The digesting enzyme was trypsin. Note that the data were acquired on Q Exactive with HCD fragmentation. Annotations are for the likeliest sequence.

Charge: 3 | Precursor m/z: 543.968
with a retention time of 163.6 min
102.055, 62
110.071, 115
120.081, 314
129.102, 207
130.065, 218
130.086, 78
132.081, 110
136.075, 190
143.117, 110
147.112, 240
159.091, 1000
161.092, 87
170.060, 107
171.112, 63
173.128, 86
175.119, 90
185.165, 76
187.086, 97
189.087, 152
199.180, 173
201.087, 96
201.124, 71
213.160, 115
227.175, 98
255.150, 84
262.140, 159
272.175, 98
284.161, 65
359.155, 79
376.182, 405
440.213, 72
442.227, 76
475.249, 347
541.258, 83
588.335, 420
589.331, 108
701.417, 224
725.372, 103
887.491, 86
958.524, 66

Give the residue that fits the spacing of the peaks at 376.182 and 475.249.
Observed difference: 99.067. Matching residue: valine (V). Residue mass: 99.068.

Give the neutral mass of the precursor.
1628.882 Da; that is (m/z − 1.00728) times 3.

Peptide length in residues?
Its length is 15 residues.

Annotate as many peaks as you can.
102.055 [imm E], 129.102 [y1-H2O], 130.086 [y1-NH3], 143.117 [int(GL-CO)], 147.112 [y1], 159.091 [imm W], 161.092 [a2], 171.112 [int(GL)], 173.128 [int(SI-CO)], 185.165 [int(IV-CO)], 189.087 [b2], 199.180 [int(LI-CO)], 201.087 [int(AE)], 201.124 [int(SI)], 213.160 [int(IV)], 227.175 [int(LI)], 262.140 [y2], 284.161 [b3-H2O], 359.155 [y3-NH3], 376.182 [y3], 442.227 [int(IVND)], 475.249 [y4], 541.258 [b6-H2O], 588.335 [y5], 701.417 [y6], 725.372 [b8-H2O], 887.491 [y7], 958.524 [y8]

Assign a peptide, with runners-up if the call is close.
TSIAEGLAWLIVNDK (prob. 0.99)

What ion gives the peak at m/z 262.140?
Peak at m/z 262.140, assigned y2: the last 2 residues (DK), charge 1+.

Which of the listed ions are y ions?
y1, y2, y3, y4, y5, y6, y7 and y8.